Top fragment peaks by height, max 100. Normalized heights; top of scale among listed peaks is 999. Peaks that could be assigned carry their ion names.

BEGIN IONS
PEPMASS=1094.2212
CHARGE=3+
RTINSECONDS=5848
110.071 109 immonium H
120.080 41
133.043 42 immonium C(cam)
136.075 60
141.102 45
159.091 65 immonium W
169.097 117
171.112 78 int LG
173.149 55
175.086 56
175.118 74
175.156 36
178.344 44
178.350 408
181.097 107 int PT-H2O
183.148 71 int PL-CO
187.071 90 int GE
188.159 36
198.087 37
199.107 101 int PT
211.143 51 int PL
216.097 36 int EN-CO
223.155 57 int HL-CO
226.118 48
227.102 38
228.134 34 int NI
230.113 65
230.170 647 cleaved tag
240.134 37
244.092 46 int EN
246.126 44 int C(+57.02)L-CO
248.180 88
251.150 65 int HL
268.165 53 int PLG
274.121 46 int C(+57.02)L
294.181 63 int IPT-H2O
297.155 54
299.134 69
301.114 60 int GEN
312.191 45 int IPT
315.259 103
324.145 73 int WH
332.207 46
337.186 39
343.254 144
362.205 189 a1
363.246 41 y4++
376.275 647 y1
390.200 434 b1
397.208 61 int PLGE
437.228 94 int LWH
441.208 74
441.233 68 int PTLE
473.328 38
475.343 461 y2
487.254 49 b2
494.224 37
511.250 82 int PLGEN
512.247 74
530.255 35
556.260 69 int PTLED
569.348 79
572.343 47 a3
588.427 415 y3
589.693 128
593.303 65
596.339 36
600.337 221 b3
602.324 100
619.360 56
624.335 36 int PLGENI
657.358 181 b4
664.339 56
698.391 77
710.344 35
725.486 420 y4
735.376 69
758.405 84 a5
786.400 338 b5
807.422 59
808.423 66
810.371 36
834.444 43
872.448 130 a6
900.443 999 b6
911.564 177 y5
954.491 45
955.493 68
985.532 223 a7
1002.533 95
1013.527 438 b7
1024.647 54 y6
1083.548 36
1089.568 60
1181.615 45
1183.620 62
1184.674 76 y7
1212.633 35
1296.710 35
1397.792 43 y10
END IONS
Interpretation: (+229.16)-C(+57.02)PLGENIPTLEDGEEGGVC(+57.02)LWHLVK(+229.16) - probable
Modifications: a TMT 6/10/11-plex tag on the N-terminus, carbamidomethylation on C1, carbamidomethylation on C19 and a TMT 6/10/11-plex tag on K25
Error: -7.8 ppm
Share of listed intensity explained: 70%
Backbone bonds with an ion: 15 of 24
Taxon: Homo sapiens
Observed mass: 3279.642 Da
Order taken from the database: P8-E15, G16-V18

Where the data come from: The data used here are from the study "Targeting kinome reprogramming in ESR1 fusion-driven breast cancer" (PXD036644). The study covers Homo sapiens and Mus musculus. Recorded for this sample: material: patient-derived xenograft tumor; clinical group: ER-positive breast cancer; fraction: 04. Proteolytic enzyme: trypsin. The spectra come from LTQ Orbitrap, and fragmentation was by HCD.